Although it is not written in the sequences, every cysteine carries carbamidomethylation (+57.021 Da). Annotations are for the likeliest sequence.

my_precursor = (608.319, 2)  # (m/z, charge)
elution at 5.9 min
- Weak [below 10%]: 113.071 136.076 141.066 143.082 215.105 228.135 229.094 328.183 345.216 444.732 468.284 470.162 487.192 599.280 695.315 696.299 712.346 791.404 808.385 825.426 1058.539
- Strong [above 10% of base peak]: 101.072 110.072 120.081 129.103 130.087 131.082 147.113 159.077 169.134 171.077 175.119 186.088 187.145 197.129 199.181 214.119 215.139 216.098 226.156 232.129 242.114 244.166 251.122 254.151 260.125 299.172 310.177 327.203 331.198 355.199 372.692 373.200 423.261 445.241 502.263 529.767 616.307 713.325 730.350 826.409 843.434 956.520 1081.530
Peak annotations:
147.11 y(1)
244.17 y(2)
331.20 y(3)
445.24 y(4)
502.26 y(5)
616.31 y(6)
730.35 y(7)
843.43 y(8)
956.52 y(9)
159.08 b(2)
260.13 b(3)
129.10 y(1)-18
130.09 y(1)-17
226.16 y(2)-18
599.28 y(6)-17
712.35 y(7)-18
713.33 y(7)-17
825.43 y(8)-18
826.41 y(8)-17
141.07 b(2)-18
242.11 b(3)-18
355.20 b(4)-18
468.28 b(5)-18
131.08 a(2)
232.13 a(3)
187.15 internal TL-28
197.13 internal TL-18
215.14 internal TL
228.14 internal LN
229.09 internal NN
Potential peptides: {"TGTLLNNGNSPK": "very high, 99%"}
Chemical formula: C50H86N16O19; Share of listed intensity explained: 65%; Backbone bonds with an ion: 10 of 11; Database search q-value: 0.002

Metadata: The protease used was trypsin. Instrument: Q Exactive, HCD.